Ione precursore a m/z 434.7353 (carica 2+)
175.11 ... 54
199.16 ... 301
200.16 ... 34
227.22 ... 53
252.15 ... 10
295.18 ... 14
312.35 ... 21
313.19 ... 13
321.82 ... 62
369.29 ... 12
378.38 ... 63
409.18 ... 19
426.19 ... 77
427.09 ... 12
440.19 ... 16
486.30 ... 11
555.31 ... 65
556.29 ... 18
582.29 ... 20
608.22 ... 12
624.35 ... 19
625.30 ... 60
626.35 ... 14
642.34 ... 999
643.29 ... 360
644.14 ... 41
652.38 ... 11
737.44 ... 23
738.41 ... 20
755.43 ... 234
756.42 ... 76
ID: IISENHR (0.99)
Modifications: none
Elemental formula: C36H61N13O12
Calculated mass: 867.4563 Da
Error: -0.3 ppm
Matched intensity: 88%
Cleavages seen: 5 of 6
Order not fixed by the main ion series: E4-N5
Labelled peaks: 175.11 [y1 +R], 312.35 [y2 +H], 555.31 [y4 +EN], 642.34 [y5 +S], 321.82 [y5 2+], 755.43 [y6 +I], 378.38 [y6 2+], 227.22 [b2 +II], 625.30 [y5-NH3], 737.44 [y6-H2O], 199.16 [a2], 556.29 [y4 isotope], 626.35 [y5-NH3 isotope], 643.29 [y5 isotope], 756.42 [y6 isotope]

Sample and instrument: Sample details: organism: enrichment culture (Acetobacterium wieringae and Comamonas sp.); material: cells; medium: H2/bicarbonate minimal medium; treatment: no isoprene; time: 10 days. Protease used: trypsin. Spectra were acquired by HCD fragmentation; the instrument was Orbitrap Fusion Lumos. Low-resolution MS/MS; allow 0.5 m/z on fragment masses.